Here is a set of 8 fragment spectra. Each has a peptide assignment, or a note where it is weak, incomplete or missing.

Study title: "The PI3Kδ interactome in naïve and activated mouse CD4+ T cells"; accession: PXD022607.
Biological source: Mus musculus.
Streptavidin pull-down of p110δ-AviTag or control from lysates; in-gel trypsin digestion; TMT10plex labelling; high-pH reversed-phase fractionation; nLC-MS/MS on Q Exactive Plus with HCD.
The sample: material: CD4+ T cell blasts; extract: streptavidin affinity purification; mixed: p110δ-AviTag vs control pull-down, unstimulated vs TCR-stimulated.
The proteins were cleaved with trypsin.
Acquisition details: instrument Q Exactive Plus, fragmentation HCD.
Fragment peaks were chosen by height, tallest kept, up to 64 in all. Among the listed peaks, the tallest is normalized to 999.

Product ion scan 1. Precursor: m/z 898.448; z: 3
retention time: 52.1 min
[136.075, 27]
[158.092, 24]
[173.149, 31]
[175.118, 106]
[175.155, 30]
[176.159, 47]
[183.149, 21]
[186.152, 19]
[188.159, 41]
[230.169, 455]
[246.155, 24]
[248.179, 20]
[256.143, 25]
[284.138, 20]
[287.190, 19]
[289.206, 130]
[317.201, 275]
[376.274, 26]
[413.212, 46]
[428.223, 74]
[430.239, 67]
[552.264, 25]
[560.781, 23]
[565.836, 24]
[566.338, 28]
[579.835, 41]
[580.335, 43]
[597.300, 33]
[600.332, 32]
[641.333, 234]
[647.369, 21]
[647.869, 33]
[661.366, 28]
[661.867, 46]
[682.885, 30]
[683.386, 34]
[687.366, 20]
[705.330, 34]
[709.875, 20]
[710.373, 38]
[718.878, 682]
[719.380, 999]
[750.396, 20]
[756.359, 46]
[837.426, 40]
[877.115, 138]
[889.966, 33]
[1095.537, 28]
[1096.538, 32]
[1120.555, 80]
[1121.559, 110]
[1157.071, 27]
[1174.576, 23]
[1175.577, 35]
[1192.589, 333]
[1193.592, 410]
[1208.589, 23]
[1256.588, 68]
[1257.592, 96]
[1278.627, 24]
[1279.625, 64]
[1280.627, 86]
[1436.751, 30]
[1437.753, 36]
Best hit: (+229.16)-SPWSNK(+229.16)YDPPLEDGAM(+15.99)PSAR isolated at M+1 - fairly confident
Mods: a TMT 6/10/11-plex tag on the N-terminus, a TMT 6/10/11-plex tag on K6 and oxidation on M16 | Precursor neutral mass: 2692.322 Da (M+1 peak)
Fragment ions: {"Imm-Y": 136.08, "y1-NH3": 158.09, "y1": 175.12, "tag ion": 230.17, "y2": 246.16, "a1": 289.21, "b1": 317.20, "y4-NH3": 413.21, "y4": 430.24, "int PPLED": 552.26, "b6++": 579.84, "b6++ M+1": 580.34, "b3": 600.33, "y7-CH4SO": 641.33, "b7++": 661.37, "b7++ M+1": 661.87, "b4": 687.37, "y7": 705.33, "b8-H2O++": 709.88, "b8-H2O++ M+1": 710.37, "b8++": 718.88, "b8++ M+1": 719.38, "int NK(+229.16)YD": 750.40, "y8-CH4SO": 756.36, "y11-CH4SO": 1095.54, "y11-CH4SO M+1": 1096.54, "y12-CH4SO": 1192.59, "y12-CH4SO M+1": 1193.59, "y12": 1256.59, "y12 M+1": 1257.59, "b8": 1436.75, "b8 M+1": 1437.75}

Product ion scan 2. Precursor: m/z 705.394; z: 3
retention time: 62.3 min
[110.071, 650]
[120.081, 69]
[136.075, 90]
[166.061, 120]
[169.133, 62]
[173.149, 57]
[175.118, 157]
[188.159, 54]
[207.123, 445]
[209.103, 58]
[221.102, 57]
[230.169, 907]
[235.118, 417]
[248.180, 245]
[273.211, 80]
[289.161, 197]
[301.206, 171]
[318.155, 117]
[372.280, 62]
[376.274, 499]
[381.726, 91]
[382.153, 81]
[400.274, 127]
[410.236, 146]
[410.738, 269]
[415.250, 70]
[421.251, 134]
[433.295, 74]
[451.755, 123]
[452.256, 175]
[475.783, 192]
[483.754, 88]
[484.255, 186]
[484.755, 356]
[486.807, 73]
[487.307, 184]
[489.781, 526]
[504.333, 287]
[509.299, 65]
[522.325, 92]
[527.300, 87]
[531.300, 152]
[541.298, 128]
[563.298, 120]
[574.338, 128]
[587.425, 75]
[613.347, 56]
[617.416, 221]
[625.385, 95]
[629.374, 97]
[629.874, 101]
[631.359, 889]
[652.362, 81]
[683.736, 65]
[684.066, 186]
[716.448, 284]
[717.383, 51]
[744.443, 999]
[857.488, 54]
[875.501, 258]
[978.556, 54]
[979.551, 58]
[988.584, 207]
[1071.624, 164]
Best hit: (+229.16)-AVSSGLPHM(+15.99)IEELQK(+229.16) isolated at M+1 - confident
Mods: a TMT 6/10/11-plex tag on the N-terminus, oxidation on M9 and a TMT 6/10/11-plex tag on K15 | Precursor neutral mass: 2113.160 Da (M+1 peak)
Fragment ions: {"Imm-H": 110.07, "int PH-CO": 207.12, "tag ion": 230.17, "int PH": 235.12, "a1": 273.21, "b1": 301.21, "a2": 372.28, "y1": 376.27, "int PHM(+15.99)": 382.15, "b2": 400.27, "b3": 487.31, "b8++": 489.78, "y2": 504.33, "b9++": 563.30, "b4": 574.34, "b5-H2O": 613.35, "y3": 617.42, "b5": 631.36, "a6": 716.45, "b6": 744.44, "y5-H2O": 857.49, "y5": 875.50, "b8": 978.56, "b8 M+1": 979.55, "y6": 988.58, "y7-CH4SO": 1071.62}

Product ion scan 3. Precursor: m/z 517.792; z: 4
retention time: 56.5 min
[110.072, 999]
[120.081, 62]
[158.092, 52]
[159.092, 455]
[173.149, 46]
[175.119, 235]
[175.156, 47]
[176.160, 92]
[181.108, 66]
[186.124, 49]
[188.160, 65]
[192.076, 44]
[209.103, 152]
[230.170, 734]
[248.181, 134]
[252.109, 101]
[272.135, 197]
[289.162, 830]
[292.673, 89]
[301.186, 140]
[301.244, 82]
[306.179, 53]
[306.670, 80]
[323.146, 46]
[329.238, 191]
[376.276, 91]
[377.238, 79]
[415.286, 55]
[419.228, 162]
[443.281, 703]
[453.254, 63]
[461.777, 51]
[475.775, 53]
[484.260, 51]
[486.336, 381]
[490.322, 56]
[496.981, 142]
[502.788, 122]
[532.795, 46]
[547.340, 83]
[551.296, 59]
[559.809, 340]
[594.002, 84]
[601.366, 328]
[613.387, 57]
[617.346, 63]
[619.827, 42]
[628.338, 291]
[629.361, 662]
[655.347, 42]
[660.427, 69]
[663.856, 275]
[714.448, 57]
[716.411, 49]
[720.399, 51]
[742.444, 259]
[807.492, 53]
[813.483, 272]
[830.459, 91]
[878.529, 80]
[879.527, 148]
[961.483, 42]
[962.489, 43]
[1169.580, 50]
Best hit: (+229.16)-VNWLAHNVSK(+229.16)D(+57.02)NR - leaning
Precursor neutral mass: 2067.139 Da
Fragment ions: {"Imm-H": 110.07, "y1-NH3": 158.09, "Imm-W": 159.09, "y1": 175.12, "int AH-CO": 181.11, "int AH": 209.10, "tag ion": 230.17, "int HN": 252.11, "y2-NH3": 272.14, "y2": 289.16, "a1": 301.24, "int AHN": 323.15, "b1": 329.24, "a2": 415.29, "y8+++": 419.23, "b2": 443.28, "y5++": 453.25, "b6++": 475.78, "y6++": 502.79, "b7++": 532.80, "y7-NH3++": 551.30, "y7++": 559.81, "b11+++": 594.00, "a3": 601.37, "int SK(+229.16)D(+57.02)": 617.35, "y8-NH3++": 619.83, "y8++": 628.34, "b3": 629.36, "y9-NH3++": 655.35, "y9++": 663.86, "a4": 714.45, "int VSK(+229.16)D(+57.02)": 716.41, "y10++": 720.40, "b4": 742.44, "b5": 813.48}

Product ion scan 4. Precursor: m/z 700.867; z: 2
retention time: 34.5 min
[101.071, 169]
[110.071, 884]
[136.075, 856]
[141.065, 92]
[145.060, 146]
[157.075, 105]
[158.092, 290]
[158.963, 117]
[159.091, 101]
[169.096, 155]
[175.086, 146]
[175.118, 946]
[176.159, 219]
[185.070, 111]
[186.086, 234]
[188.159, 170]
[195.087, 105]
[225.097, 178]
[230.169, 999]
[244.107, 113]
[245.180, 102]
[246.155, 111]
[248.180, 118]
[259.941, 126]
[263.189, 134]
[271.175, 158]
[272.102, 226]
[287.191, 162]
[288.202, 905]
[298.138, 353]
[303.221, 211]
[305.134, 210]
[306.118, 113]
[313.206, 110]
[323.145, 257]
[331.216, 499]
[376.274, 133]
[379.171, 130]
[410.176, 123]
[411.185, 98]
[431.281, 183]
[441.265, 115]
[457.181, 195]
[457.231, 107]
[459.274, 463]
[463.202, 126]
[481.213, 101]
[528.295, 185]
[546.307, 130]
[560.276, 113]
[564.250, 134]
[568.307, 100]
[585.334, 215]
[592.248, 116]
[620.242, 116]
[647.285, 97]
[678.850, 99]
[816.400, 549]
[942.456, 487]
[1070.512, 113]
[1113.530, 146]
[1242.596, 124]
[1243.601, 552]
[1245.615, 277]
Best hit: (+229.16)-TQSSS(-18.01)NPAELR - tentative / (+229.16)-TQSS(-18.01)SNPAELR - doubtful / (+229.16)-TQS(-18.01)SSNPAELR - doubtful
Precursor neutral mass: 1399.719 Da
Fragment ions under the best match: {"Imm-Q": 101.07, "y1-NH3": 158.09, "y1": 175.12, "tag ion": 230.17, "y2-NH3": 271.18, "y2": 288.20, "int PAE": 298.14, "a1": 303.22, "b1": 331.22, "a2": 431.28, "b2-H2O": 441.27, "b2": 459.27, "b3-H2O": 528.30, "b3": 546.31, "y5-NH3": 568.31, "y5": 585.33, "b6": 816.40, "y9": 942.46, "y10": 1070.51, "b9": 1113.53}

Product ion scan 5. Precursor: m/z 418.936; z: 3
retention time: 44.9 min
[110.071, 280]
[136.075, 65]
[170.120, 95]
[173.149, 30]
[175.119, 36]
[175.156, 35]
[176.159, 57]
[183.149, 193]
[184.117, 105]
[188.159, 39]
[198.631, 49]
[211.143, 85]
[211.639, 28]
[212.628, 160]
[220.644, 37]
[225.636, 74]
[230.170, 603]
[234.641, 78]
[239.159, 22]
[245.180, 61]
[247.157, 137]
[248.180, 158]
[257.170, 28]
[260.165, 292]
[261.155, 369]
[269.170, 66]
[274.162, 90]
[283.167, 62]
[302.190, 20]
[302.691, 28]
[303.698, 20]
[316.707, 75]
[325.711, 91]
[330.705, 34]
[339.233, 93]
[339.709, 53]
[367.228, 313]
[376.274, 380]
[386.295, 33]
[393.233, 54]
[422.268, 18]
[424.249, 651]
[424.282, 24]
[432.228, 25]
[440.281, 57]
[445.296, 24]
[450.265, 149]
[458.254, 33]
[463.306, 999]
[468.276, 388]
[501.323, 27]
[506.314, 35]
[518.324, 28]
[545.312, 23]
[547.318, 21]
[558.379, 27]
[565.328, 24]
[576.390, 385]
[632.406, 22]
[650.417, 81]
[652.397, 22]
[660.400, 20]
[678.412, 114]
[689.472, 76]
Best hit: (+229.16)-HTPLISK(+229.16) isolated at M+1 - confident
Mods: a TMT 6/10/11-plex tag on the N-terminus and a TMT 6/10/11-plex tag on K7 | Precursor neutral mass: 1253.786 Da (M+1 peak)
Fragment ions: {"Imm-H": 110.07, "int PL-CO": 183.15, "b1++": 184.12, "int PL": 211.14, "b2-H2O++": 225.64, "tag ion": 230.17, "b2++": 234.64, "b3-H2O++": 274.16, "b3++": 283.17, "b4-H2O++": 330.71, "a1": 339.23, "b4++": 339.71, "b1": 367.23, "y1": 376.27, "a2": 440.28, "y2-H2O": 445.30, "b2-H2O": 450.27, "y2": 463.31, "b2": 468.28, "b3-H2O": 547.32, "y3-H2O": 558.38, "b3": 565.33, "y3": 576.39, "a4": 650.42, "b4-H2O": 660.40, "b4": 678.41, "y4": 689.47}

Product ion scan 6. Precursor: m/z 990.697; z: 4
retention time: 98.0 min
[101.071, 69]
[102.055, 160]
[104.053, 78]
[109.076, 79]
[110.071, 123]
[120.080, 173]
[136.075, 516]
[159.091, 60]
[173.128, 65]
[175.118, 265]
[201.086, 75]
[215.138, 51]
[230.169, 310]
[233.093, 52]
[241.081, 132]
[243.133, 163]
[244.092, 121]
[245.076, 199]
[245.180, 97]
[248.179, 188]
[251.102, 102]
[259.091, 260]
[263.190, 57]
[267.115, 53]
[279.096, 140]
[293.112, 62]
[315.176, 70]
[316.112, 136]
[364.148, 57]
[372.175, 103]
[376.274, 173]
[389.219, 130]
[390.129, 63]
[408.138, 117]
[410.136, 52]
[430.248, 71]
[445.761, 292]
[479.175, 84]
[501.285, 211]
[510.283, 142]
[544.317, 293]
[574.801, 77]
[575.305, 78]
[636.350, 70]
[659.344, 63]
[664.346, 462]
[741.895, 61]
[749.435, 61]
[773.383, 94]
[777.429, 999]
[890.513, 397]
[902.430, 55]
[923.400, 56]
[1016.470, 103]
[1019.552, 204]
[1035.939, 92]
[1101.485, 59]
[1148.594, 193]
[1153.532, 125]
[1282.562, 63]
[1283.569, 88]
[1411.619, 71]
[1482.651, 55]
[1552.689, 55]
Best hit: (+229.16)-AEAYLIEEMYDEAIQDYEAAQ(+0.98)EHNENDQQIR isolated at M+1 - fairly confident
Mods: a TMT 6/10/11-plex tag on the N-terminus and deamidation on Q21 | Precursor neutral mass: 3958.759 Da (M+1 peak)
Fragment ions: {"Imm-Q": 101.07, "Imm-E": 102.06, "Imm-M": 104.05, "Imm-H": 110.07, "Imm-Y": 136.08, "y1": 175.12, "int EA": 201.09, "int IE-CO": 215.14, "tag ion": 230.17, "int EE-H2O": 241.08, "int IE": 243.13, "int QD": 244.09, "int DE": 245.08, "int YD-CO": 251.10, "int EE": 259.09, "int YD": 279.10, "int YE": 293.11, "int DEA": 316.11, "int EAY": 364.15, "int IEE": 372.18, "int EEM": 390.13, "int YDE": 408.14, "int MYD": 410.14, "b2": 430.25, "int YDEA": 479.18, "b3": 501.29, "y4": 544.32, "a4": 636.35, "y5": 659.34, "b4": 664.35, "a5": 749.44, "y6": 773.38, "b5": 777.43, "b6": 890.51, "y7": 902.43, "y15++": 923.40, "y8": 1016.47, "b7": 1019.55, "y17-H2O++": 1035.94, "y18++": 1101.49, "b8": 1148.59, "y9": 1153.53, "y10": 1282.56, "y10 M+1": 1283.57, "y11": 1411.62, "y12": 1482.65}

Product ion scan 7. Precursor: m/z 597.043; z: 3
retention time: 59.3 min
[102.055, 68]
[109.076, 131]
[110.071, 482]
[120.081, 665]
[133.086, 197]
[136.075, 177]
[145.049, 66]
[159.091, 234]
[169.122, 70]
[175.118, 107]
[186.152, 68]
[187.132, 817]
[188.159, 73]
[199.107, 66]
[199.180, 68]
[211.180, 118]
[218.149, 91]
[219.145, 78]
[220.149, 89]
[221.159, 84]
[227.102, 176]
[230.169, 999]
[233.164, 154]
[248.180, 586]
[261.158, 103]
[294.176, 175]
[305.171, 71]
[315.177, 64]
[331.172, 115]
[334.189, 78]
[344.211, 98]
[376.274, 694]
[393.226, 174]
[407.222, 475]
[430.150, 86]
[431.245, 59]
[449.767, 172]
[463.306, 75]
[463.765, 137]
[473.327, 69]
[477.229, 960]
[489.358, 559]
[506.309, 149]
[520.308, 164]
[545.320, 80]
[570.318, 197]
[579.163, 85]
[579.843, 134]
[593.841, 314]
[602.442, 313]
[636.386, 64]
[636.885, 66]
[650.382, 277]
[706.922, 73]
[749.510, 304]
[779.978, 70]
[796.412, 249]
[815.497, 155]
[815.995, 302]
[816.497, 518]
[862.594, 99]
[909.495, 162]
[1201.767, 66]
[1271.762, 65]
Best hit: (+229.16)-NSRPEIIFLLK(+229.16) isolated at M+1 - confident
Mods: a TMT 6/10/11-plex tag on the N-terminus and a TMT 6/10/11-plex tag on K11 | Precursor neutral mass: 1788.107 Da (M+1 peak)
Fragment ions: {"Imm-E": 102.06, "Imm-F": 120.08, "tag ion": 230.17, "b3++": 294.18, "b4-NH3++": 334.19, "b1": 344.21, "y1": 376.27, "b5++": 407.22, "b2": 431.25, "b6++": 463.77, "y2": 489.36, "b7++": 520.31, "b3-NH3": 570.32, "b8++": 593.84, "y3": 602.44, "b9++": 650.38, "b10++": 706.92, "y4": 749.51, "b5-NH3": 796.41, "y5": 862.59, "b6-NH3": 909.50, "y8": 1201.77}

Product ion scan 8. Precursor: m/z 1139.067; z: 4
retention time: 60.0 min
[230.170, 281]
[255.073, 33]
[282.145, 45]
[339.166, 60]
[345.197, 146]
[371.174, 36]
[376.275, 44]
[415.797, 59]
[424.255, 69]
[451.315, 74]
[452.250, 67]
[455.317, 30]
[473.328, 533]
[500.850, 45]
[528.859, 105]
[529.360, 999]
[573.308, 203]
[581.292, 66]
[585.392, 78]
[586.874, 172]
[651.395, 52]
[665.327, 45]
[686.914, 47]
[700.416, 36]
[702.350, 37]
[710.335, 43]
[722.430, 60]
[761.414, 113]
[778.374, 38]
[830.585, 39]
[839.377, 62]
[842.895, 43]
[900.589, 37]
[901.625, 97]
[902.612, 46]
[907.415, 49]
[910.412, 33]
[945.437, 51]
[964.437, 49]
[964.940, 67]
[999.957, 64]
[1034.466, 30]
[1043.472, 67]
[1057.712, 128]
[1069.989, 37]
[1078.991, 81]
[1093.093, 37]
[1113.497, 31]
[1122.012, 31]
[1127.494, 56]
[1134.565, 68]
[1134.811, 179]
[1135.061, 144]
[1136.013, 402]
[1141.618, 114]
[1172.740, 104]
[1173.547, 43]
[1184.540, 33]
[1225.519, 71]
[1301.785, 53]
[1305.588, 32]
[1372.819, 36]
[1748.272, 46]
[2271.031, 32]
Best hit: (+229.16)-DLDENEVERPEEENASANPPSGIEEEAAEN(+0.98)GVAK(+229.16)PK(+229.16) isolated at M+1 - fairly confident
Mods: a TMT 6/10/11-plex tag on the N-terminus, deamidation on N30, a TMT 6/10/11-plex tag on K34 and a TMT 6/10/11-plex tag on K36 | Precursor neutral mass: 4552.239 Da (M+1 peak)
Fragment ions: {"tag ion": 230.17, "int PPS": 282.15, "int PPSG": 339.17, "b1": 345.20, "y1": 376.28, "y3++": 415.80, "y4++": 451.32, "int PPSGI": 452.25, "y2-H2O": 455.32, "y2": 473.33, "y5++": 500.85, "y6++": 529.36, "b3": 573.31, "int PPSGIE": 581.29, "int GVAK(+229.16)": 585.39, "y7++": 586.87, "y8++": 651.40, "b9++": 665.33, "y9++": 686.91, "b4": 702.35, "y10++": 722.43, "y18+++": 761.41, "b11++": 778.37, "y3": 830.59, "b12++": 842.90, "y4": 901.63, "b13++": 907.42, "b6": 945.44, "b14++": 964.44, "b14++ M+1": 964.94, "b15++": 999.96, "b16-H2O++": 1034.47, "b16++": 1043.47, "y6": 1057.71, "b17-H2O++": 1069.99, "b17++": 1078.99, "y17++": 1093.09, "b18-NH3++": 1127.49, "p-NH3++++": 1134.57, "p-NH3++++ M+1": 1134.81, "p-NH3++++ M+2": 1135.06, "b18++": 1136.01, "y18++": 1141.62, "y7": 1172.74, "b8": 1173.55, "b19++": 1184.54, "y8": 1301.79, "y9": 1372.82, "b30++": 1748.27, "b18": 2271.03}